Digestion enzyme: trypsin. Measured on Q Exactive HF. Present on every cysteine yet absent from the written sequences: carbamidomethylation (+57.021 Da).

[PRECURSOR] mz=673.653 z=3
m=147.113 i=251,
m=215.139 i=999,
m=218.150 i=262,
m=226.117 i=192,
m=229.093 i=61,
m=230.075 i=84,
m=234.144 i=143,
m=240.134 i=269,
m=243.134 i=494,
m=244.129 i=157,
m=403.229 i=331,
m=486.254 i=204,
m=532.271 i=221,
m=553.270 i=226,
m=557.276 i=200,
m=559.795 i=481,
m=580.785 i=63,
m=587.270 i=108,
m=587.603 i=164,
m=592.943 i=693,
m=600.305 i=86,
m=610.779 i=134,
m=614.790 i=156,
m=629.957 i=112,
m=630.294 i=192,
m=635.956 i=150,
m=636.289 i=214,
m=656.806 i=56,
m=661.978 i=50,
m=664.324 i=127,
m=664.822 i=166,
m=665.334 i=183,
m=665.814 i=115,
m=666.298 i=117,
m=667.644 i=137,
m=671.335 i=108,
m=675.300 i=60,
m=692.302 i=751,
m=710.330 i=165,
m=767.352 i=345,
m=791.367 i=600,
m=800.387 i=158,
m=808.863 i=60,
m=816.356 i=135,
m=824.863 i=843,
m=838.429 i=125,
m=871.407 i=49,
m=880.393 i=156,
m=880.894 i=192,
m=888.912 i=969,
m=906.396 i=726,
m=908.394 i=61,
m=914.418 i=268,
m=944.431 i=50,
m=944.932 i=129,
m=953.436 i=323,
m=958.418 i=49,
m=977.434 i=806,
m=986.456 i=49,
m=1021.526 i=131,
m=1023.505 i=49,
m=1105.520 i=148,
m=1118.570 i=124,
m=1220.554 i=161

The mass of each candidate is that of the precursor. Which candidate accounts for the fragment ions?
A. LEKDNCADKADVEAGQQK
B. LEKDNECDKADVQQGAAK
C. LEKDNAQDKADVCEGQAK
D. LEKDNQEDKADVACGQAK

C, which is LEKDNAQDKADVCEGQAK.

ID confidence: 99%
Fragment assignments:
147.113,y(1)+
218.150,y(2)+
403.229,y(4)+
532.271,y(5)+
692.302,y(6)+
791.367,y(7)+
906.396,y(8)+
977.434,y(9)+
1105.520,y(10)+
553.270,y(10)++
1220.554,y(11)+
610.779,y(11)++
710.330,y(13)++
767.352,y(14)++
824.863,y(15)++
888.912,y(16)++
592.943,y(16)+++
953.436,y(17)++
635.956,y(17)+++
243.134,b(2)+
486.254,b(4)+
671.335,b(6)+
914.418,b(8)+
557.276,b(10)++
614.790,b(11)++
664.324,b(12)++
808.863,b(14)++
666.298,y(12)-NH3++
816.356,y(15)-NH3++
880.393,y(16)-NH3++
944.431,y(17)-H2O++
215.139,a(2)+
667.644,precursor-H2O+++
230.075,internal DN
244.129,internal KD
636.289,y(17)+++ isotope
664.822,b(12)++ isotope
880.894,y(16)-NH3++ isotope